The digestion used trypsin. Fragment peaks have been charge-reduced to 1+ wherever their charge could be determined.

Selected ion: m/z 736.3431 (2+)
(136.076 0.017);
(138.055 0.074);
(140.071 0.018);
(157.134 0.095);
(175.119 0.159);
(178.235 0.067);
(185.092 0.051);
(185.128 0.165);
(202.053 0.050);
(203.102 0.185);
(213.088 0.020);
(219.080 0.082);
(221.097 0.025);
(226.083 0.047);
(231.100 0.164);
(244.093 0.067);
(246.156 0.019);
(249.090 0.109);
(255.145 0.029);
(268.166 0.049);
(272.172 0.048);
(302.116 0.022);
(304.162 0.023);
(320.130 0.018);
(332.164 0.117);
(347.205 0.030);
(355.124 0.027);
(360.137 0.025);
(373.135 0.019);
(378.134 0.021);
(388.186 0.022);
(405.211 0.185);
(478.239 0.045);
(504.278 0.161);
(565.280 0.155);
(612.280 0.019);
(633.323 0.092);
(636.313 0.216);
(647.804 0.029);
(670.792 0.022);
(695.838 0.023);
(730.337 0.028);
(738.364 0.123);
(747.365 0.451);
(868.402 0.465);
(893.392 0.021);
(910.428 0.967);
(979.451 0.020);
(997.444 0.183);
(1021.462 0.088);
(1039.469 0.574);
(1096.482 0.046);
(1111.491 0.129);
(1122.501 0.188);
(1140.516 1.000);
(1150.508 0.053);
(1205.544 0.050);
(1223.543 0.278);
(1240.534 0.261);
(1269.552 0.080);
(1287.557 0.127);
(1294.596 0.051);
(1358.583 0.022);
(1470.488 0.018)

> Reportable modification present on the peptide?
Yes, list oxidation on M3.

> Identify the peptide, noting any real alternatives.
LAM[Oxidation]TEYNEVTER
Confidence: 99%
Also possible: nothing close

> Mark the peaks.
1140.516 y9+ | 910.428 y7+ | 1039.469 y8+ | 747.365 y6+ | 1122.501 y9-H2O+ | 405.211 y3+ | 203.102 internal TE-CO | 185.128 b2+ | 231.100 internal TE | 504.278 y4+ | 175.119 y1+ | 1287.557 y10+ | 332.164 b3+ | 249.090 internal M[Oxidation]T | 157.134 a2+ | 633.323 y5+ | 1021.462 y8-H2O+ | 219.080 internal AM[Oxidation] | 1269.552 y10-H2O+ | 244.093 internal NE | 1150.508 b10-H2O+ | 1294.596 y11-CH4SO+ | 268.166 b3-CH4SO+ | 226.083 internal NE-H2O | 730.337 y6-NH3+ | 221.097 internal M[Oxidation]T-CO | 304.162 y2+ | 388.186 y3-NH3+ | 670.792 y11-H2O++ | 1358.583 y11+ | 302.116 internal AM[Oxidation]T-H2O | 378.134 internal M[Oxidation]TE | 213.088 internal TE-H2O | 320.130 internal AM[Oxidation]T | 136.076 imm(Y)

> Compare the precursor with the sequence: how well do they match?
theoretical_mz=736.3403; error=+3.8 ppm.